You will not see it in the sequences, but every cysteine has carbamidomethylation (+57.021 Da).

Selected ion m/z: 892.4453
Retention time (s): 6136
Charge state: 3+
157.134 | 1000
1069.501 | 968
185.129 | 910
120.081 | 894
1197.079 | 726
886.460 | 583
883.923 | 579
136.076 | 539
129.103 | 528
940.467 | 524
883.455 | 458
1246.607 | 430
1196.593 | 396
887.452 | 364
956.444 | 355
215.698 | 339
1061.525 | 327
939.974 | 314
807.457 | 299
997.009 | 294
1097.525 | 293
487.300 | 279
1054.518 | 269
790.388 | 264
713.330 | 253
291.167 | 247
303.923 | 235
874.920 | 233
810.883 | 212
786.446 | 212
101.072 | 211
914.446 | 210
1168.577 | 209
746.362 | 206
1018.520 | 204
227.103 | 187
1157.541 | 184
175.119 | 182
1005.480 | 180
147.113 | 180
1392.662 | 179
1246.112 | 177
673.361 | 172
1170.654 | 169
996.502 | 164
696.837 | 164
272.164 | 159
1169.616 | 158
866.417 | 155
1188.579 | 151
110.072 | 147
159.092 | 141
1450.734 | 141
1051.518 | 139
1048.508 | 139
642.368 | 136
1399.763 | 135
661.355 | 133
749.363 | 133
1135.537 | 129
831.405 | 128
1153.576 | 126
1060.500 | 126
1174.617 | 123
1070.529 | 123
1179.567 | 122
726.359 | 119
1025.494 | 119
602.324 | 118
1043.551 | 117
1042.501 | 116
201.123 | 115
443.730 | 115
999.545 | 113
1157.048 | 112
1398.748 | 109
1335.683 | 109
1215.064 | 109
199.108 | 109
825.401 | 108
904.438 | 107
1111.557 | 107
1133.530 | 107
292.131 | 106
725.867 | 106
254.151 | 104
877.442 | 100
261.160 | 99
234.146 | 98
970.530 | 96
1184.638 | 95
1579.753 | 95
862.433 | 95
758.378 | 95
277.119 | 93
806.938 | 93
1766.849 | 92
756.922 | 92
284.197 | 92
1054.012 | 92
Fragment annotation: 157.13 [a(2)], 185.13 [b(2)], 886.46 [p-18^3], 136.08 [immonium Y], 1246.61 [y(21)^2 isotope], 1196.59 [y(20)^2], 939.97 [y(15)^2], 997.01 [y(16)^2 isotope], 487.30 [y(4)], 790.39 [y(13)^2], 874.92 [y(14)-17^2], 786.45 [y(7)], 101.07 [immonium Q], 175.12 [y(1)], 1246.11 [y(21)^2], 673.36 [y(6)], 996.50 [y(16)^2], 159.09 [immonium W], 1450.73 [y(12)], 602.32 [y(5)], 1335.68 [y(11)], 725.87 [y(12)^2], 1579.75 [y(13)], 284.20 [b(3)], 1054.01 [y(17)^2]
Candidate sequences:
1. AIVGNNDLLWEDYEEKLADQALR | 0.99
Formula: C118H183N31O40; Mass error: -3.7 ppm; Explained intensity: 32%; Cleavages seen: 13 of 22; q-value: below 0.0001; From protein: Bridging integrator 2 (Bin2, D3Z6Q9); Residues: 101-123; Precursor neutral mass: 2674.314 Da

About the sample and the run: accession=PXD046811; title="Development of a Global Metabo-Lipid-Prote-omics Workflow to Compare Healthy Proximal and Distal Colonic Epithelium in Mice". Species sampled: Mus musculus. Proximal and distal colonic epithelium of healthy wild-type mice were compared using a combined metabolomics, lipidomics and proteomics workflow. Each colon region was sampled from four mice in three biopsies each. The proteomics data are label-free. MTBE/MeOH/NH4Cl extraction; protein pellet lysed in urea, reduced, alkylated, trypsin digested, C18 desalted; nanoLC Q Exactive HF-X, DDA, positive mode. Proteins were digested with trypsin. Acquired on Q Exactive HF-X with HCD.